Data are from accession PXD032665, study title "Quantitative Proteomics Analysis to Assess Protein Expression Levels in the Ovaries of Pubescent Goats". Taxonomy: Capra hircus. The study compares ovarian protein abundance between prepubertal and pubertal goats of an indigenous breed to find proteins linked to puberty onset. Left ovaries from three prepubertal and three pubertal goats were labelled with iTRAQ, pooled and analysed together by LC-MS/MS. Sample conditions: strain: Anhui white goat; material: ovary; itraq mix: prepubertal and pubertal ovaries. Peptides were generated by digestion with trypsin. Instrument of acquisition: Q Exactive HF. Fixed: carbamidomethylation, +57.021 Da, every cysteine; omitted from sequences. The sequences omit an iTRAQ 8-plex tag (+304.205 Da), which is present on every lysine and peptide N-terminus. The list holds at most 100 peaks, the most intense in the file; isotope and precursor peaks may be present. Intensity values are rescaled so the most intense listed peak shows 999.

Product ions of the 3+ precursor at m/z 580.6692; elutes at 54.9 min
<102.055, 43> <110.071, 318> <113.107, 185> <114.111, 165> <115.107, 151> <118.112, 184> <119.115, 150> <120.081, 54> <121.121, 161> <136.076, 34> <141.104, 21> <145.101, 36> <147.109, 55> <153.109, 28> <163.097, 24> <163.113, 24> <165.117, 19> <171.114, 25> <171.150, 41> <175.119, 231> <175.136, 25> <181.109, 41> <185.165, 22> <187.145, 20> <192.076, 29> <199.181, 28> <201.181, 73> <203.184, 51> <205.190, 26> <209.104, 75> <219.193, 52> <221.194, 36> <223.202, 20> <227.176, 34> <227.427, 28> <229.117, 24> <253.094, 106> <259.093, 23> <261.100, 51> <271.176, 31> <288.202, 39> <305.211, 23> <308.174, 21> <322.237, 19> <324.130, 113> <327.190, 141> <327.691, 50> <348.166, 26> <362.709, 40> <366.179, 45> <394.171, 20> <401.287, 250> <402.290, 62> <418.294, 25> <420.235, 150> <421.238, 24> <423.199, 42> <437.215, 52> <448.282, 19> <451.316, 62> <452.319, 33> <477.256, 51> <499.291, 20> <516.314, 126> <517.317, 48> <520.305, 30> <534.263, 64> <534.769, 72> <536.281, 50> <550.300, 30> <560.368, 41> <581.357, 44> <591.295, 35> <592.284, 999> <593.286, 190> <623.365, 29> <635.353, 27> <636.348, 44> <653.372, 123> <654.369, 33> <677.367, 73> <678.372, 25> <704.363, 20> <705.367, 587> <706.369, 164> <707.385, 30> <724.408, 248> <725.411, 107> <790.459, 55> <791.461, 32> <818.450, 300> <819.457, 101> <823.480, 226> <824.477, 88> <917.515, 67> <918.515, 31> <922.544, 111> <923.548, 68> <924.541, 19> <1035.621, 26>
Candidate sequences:
1) DGDLLVVAHDLIR 99%
Molecular formula: C70[13C]7H130N21[15N]O23
Calculated mass: 1738.9884 Da
Precursor mass error: -1.5 ppm
Matched intensity: 81%
Bond coverage: 12 of 12
Precursor neutral mass: 1738.986 Da
Stretches of unproven order: none
Fragment assignments: b3 (592.28) | b4 (705.37) | immonium H (110.07) | b5 (818.45) | y3 (401.29) | y6 (724.41) | y1 (175.12) | y7 (823.48) | b3 13C (593.29) | reporter ion (113.11) | reporter ion (118.11) | reporter ion (114.11) | b4 13C (706.37) | reporter ion (121.12) | reporter ion (115.11) | b1 (420.24) | reporter ion (119.12) | y5^2 (327.19) | y4 (516.31) | y5 (653.37) | int AHD (324.13) | y8 (922.54) | y6 13C (725.41) | int HD (253.09) | b5 13C (819.46) | y7 13C (824.48) | int AH (209.10) | y8 13C (923.55) | b6 (917.52) | y3 13C (402.29) | a5 (790.46) | int AHDL (437.22) | b2 (477.26) | y5^2 13C (327.69) | y4 13C (517.32) | int HDL (366.18) | y5-NH3 (636.35) | int VAHD (423.20) | int AH-CO (181.11) | y6^2 (362.71) | y2 (288.20) | int LL (227.18) | y5 13C (654.37) | a5 13C (791.46) | b6 13C (918.52) | y2-NH3 (271.18) | y6-NH3 (707.39) | y11-H2O^2 (623.37) | int LL-CO (199.18) | y5-H2O (635.35) | y9 (1035.62) | int VA (171.11) | int DL (229.12) | b1 13C (421.24) | whole tag (305.21) | y4-NH3 (499.29)